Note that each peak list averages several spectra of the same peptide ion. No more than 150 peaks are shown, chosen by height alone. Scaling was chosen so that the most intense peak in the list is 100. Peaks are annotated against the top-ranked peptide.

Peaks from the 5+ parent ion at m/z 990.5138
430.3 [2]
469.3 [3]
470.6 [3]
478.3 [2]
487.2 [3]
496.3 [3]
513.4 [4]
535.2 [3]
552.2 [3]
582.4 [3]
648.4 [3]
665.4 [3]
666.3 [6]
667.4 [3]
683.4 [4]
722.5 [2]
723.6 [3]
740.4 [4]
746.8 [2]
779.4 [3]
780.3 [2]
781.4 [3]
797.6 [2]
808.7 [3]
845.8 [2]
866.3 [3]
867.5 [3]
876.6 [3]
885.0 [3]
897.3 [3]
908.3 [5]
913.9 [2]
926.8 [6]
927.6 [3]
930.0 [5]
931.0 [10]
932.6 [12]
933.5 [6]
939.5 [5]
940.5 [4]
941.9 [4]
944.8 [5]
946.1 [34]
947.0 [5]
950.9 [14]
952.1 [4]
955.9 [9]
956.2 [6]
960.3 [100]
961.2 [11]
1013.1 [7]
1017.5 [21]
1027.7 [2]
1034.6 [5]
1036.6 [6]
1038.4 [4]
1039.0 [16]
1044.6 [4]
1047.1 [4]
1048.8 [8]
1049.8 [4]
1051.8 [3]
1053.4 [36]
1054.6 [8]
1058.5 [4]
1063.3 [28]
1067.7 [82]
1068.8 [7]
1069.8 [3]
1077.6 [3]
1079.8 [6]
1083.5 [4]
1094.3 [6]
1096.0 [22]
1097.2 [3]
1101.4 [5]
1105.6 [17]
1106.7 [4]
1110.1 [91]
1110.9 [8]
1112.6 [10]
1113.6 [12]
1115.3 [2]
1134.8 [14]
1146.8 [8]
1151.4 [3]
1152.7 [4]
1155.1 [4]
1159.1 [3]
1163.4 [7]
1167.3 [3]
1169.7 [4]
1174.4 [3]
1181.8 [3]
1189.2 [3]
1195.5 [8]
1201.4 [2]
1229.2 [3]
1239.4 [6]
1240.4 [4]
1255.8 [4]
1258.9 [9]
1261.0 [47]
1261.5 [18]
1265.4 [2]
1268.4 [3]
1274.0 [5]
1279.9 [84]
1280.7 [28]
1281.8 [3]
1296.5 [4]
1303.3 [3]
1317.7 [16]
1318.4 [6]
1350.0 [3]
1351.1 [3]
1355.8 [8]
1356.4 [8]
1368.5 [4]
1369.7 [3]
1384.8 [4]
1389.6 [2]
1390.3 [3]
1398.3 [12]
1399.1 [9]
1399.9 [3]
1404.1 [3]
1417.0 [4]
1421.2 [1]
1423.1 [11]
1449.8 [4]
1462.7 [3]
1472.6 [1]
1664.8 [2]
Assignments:
781.4,y7
939.5,y9
1398.3,y25^2+
932.6,y25^3+
1113.6,y30^3+
1195.5,y32^3+
1261.0,y34^3+
1279.9,y35^3+
1317.7,y36^3+
1423.1,y40^3+
683.4,b7
740.4,b8
797.6,b9
1112.6,b12
1169.7,b13
1261.5,b36^3+
Candidates: {"SIVNVGIGGSDLGPVM[Oxidation]VTEALKPYGQENLELHFVSNIDGTHLAEALK": "98%"}
Molecular formula: C219H351N57O71S | Monoisotopic mass: 4947.5328 Da | Explained intensity: 21% | Cleavages seen: 12 of 46

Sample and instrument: The origin of the sample is Schizosaccharomyces pombe. Fragmentation was done with CID. Expect fragment mass errors of up to 0.5 m/z.